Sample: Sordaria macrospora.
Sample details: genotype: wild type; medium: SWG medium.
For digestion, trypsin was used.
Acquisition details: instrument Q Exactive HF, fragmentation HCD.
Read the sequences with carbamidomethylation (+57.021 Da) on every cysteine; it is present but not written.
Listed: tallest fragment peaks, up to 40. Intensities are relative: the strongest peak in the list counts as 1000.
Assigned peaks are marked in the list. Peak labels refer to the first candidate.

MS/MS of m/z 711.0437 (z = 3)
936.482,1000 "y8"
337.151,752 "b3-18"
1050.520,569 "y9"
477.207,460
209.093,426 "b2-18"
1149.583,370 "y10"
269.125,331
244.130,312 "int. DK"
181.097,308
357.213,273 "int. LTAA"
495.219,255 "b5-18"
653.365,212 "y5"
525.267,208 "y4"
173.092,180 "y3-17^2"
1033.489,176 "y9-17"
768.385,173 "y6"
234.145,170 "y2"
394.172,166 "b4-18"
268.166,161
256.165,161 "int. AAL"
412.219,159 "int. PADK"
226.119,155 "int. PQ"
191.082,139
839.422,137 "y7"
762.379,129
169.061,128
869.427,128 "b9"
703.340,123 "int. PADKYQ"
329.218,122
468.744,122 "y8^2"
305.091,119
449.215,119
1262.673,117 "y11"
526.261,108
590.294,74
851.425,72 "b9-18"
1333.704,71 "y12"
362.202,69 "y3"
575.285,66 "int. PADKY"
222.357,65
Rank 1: EPQGTLTAALVNPADKYQSK 99%
PTMs: none
Formula: C93H151N25O32
Calculated mass: 2130.0957 Da
Mass error: +6.4 ppm
Source protein: NADH:ubiquinone oxidoreductase 30kDa subunit domain-containing protein (SMACR_00656, A0A8S8ZT10)
Residues: 56-75
Organism: Sordaria macrospora
Precursor neutral mass: 2130.109 Da